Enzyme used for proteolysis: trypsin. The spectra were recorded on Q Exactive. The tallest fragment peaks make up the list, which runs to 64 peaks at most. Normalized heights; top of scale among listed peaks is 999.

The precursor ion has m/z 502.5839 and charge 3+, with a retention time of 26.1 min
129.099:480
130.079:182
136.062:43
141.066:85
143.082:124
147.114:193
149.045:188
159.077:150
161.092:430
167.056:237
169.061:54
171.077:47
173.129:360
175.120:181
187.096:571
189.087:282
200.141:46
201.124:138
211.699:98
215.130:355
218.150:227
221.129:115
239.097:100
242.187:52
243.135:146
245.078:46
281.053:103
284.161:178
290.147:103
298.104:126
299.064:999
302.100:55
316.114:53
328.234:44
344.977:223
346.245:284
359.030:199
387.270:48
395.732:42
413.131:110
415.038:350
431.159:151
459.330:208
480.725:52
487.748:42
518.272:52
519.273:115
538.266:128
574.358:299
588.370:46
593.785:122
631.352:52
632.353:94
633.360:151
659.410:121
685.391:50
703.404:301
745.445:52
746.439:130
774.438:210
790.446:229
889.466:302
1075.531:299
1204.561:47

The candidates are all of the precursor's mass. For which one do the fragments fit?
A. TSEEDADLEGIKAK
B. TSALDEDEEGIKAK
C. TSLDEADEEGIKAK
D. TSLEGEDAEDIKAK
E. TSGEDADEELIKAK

D

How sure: high
Fragment ions: y1 = 147.114, y2 = 218.150, y3 = 346.245, y4 = 459.330, y5 = 574.358, y6 = 703.404, y7 = 774.438, y8 = 889.466, y10 = 1075.531, y10++ = 538.266, y11 = 1204.561, b2 = 189.087, y2-H2O = 200.141, y2-NH3 = 201.124, y3-H2O = 328.234, y6-H2O = 685.391, y11-H2O++ = 593.785, b2-H2O = 171.077, b3-H2O = 284.161, a2 = 161.092, int EGE-H2O = 298.104, int GED = 302.100, int EGE = 316.114